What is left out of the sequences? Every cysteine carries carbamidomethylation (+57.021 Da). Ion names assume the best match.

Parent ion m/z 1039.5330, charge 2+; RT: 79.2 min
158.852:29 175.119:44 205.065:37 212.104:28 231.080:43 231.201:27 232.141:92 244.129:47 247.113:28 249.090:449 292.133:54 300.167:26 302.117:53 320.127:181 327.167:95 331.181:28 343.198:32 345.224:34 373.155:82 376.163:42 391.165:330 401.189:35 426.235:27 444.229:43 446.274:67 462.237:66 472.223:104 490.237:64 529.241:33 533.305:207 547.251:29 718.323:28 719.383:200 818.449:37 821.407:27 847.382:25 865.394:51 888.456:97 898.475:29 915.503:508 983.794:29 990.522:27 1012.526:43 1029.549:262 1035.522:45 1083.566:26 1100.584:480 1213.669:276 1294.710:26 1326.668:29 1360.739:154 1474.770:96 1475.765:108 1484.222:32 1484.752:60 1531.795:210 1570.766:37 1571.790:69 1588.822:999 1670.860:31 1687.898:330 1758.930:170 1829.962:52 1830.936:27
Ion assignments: 175.12 is y1+; 232.14 is y2+; 345.22 is y3+; 446.27 is y4+; 533.31 is y5+; 719.38 is y6+; 818.45 is y7+; 915.50 is y8+; 1029.55 is y9+; 1100.58 is y10+; 1213.67 is y11+; 1360.74 is y12+; 1474.77 is y13+; 1531.80 is y14+; 1588.82 is y15+; 1687.90 is y16+; 1758.93 is y17+; 1829.96 is y18+; 249.09 is b2+; 320.13 is b3+; 391.17 is b4+; 490.24 is b5+; 547.25 is b6+; 718.32 is b8+; 865.39 is b9+; 898.48 is y8-NH3+; 1012.53 is y9-NH3+; 1083.57 is y10-NH3+; 1571.79 is y15-NH3+; 1670.86 is y16-NH3+; 231.08 is b2-H2O+; 302.12 is b3-H2O+; 327.17 is b4-CH4SO+; 373.16 is b4-H2O+; 426.24 is b5-CH4SO+; 472.22 is b5-H2O+; 529.24 is b6-H2O+; 847.38 is b9-H2O+; 292.13 is a3+; 462.24 is a5+; 212.10 is NP internal; 244.13 is TAA internal; 343.20 is TAAV internal; 376.16 is GGNF internal; 1475.77 is y13+ isotope
Likeliest peptide: M(ox)TAAVGGNFIANPVWSTLGR
Reliability: 0.99
Precursor mass error: +4.8 ppm | Intensity explained: 90% | Bonds covered: 18 of 19 | Protein: Cholesterol oxidase (ASPBRDRAFT_204420, A0A1L9URA2) | Protein positions: 577-596 | Protein's organism: Aspergillus brasiliensis | Neutral mass: 2077.051 Da | Residues whose order the peaks leave open: M1-T2

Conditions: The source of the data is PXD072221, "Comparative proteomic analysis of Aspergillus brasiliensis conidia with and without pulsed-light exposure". The sample was obtained from Aspergillus brasiliensis CBS 101740. Conditions of this sample: strain: CBS 101740; material: conidia; treatment: pulsed light; dose: 1.24 J/cm2. Proteolysis was carried out with trypsin. Analysis was carried out on Q Exactive HF.